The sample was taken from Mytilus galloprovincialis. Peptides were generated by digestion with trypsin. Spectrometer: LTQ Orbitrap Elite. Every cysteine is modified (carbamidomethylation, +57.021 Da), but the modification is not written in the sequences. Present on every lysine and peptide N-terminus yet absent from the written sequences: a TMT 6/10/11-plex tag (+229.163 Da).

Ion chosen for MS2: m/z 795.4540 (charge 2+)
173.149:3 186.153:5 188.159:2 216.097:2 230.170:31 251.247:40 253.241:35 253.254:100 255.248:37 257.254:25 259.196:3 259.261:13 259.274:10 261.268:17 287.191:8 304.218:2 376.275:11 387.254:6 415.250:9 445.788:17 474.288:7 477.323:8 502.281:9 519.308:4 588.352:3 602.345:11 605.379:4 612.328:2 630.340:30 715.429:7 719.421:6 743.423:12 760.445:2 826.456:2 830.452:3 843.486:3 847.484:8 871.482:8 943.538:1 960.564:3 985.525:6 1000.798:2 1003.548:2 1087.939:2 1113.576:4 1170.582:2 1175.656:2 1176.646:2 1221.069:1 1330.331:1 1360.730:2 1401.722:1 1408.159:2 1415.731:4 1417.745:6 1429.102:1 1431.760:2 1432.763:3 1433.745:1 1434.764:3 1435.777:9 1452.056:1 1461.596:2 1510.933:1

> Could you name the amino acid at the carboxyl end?
Lysine, written K.

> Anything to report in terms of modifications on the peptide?
No reportable modification.

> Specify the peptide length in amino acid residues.
Its length is 10 residues.

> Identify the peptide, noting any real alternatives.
{"GQSQIQNQTK": 0.99}

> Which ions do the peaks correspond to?
tag ion = 230.170, a1 = 259.196, b1 = 287.191, y1 = 376.275, a2 = 387.254, b2 = 415.250, a3 = 474.288, y2 = 477.323, b3 = 502.281, y3-NH3 = 588.352, a4 = 602.345, y3 = 605.379, b4-H2O = 612.328, b4 = 630.340, a5 = 715.429, y4 = 719.421, b5 = 743.423, y5-NH3 = 830.452, a6 = 843.486, y5 = 847.484, b6 = 871.482, y6-NH3 = 943.538, y6 = 960.564, b7 = 985.525, b8 = 1113.576, y8 = 1175.656